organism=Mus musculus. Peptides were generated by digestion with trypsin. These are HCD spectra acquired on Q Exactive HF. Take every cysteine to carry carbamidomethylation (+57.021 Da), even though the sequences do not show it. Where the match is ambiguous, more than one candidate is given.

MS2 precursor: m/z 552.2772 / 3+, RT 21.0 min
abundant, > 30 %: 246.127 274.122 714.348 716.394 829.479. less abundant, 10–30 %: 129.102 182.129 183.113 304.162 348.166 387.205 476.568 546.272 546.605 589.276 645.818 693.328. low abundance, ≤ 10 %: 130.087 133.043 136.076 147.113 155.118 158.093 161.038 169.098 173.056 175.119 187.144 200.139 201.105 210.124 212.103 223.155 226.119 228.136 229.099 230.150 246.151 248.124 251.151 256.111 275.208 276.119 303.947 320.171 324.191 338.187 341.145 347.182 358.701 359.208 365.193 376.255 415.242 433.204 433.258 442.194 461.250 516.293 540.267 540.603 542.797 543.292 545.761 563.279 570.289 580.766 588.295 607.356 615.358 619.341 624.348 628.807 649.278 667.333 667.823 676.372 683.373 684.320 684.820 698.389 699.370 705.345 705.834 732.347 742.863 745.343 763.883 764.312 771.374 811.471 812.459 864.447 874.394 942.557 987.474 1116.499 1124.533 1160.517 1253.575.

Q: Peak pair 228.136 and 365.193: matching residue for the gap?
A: The gap is 137.057, which matches histidine (H), residue mass 137.059.

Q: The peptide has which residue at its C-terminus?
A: R, arginine.

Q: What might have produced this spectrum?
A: {"QVHISGIRDSEEER": "secure"}

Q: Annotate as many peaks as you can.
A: 158.093 [y1-17], 175.119 [y1], 200.139 [a2], 210.124 [b2-18], 228.136 [b2], 304.162 [y2], 347.182 [b3-18], 348.166 [b3-17], 359.208 [b7-18^2+], 365.193 [b3], 433.204 [y3], 461.250 [b4-17], 476.568 [y12^3+], 545.761 [y9^2+], 546.272 [parent-18^3+], 546.605 [parent-17^3+], 580.766 [y10-17^2+], 589.276 [y10^2+], 645.818 [y11^2+], 649.278 [y5], 667.333 [b12-18^2+], 667.823 [b12-17^2+], 705.345 [y12-18^2+], 705.834 [y12-17^2+], 714.348 [y12^2+], 732.347 [b13-17^2+], 763.883 [y13^2+], 764.312 [y6], 1160.517 [y10-17]